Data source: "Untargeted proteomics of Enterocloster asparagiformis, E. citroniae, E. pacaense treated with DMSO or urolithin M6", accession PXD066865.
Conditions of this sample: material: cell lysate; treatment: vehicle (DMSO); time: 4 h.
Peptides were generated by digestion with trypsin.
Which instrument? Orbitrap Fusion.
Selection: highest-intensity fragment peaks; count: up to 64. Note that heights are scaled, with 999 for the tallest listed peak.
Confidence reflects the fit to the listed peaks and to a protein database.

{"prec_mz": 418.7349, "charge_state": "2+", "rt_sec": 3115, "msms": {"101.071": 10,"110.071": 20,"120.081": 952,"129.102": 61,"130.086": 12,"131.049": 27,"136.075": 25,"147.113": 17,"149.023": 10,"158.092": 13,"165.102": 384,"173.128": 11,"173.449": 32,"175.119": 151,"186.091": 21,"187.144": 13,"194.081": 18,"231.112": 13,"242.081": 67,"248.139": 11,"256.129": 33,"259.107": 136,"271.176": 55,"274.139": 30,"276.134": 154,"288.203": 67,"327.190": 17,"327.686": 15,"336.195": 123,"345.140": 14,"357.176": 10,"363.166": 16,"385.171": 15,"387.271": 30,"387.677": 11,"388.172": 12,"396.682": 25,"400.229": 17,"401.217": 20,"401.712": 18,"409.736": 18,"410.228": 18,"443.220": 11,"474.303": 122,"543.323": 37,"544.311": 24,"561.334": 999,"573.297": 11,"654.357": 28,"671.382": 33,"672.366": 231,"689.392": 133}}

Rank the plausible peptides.
* FQSSVIR - very strong

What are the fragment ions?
[(101.071, "immonium Q"), (120.081, "immonium F"), (158.092, "y1-17"), (175.119, "y1"), (248.139, "a2"), (256.129, "int. SSV-18"), (259.107, "b2-17"), (271.176, "y2-17"), (274.139, "int. SSV"), (276.134, "b2"), (288.203, "y2"), (336.195, "y6-18(2+)"), (363.166, "b3"), (387.271, "y3"), (474.303, "y4"), (543.323, "y5-18"), (544.311, "y5-17"), (561.334, "y5"), (671.382, "y6-18"), (672.366, "y6-17"), (689.392, "y6")]